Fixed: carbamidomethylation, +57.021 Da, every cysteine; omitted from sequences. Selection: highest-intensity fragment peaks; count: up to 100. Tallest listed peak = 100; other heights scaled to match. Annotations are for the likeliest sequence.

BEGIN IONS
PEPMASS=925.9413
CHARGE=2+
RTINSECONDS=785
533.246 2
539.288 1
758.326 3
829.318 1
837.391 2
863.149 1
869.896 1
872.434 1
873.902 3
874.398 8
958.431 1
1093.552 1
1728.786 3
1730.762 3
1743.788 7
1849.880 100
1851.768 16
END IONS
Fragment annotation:
y4	539.288
b6	758.326
y10	1093.552
Peptide call: LREDEN(+0.98)AEPVGTTYQK (35%); else LR(+0.98)EDENAEPVGTTYQK (10%)

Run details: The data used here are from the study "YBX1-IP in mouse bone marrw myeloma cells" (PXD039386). Sample: Mus musculus. Experimental condition: material: bone marrow myeloma cells; treatment: immunoprecipitation with anti-YBX1 antibody; extract: YBX1 immunoprecipitate, in-gel trypsin digest. The protein sample was treated with trypsin for digestion. Instrument used: Q Exactive HF. Fragmentation used: CID.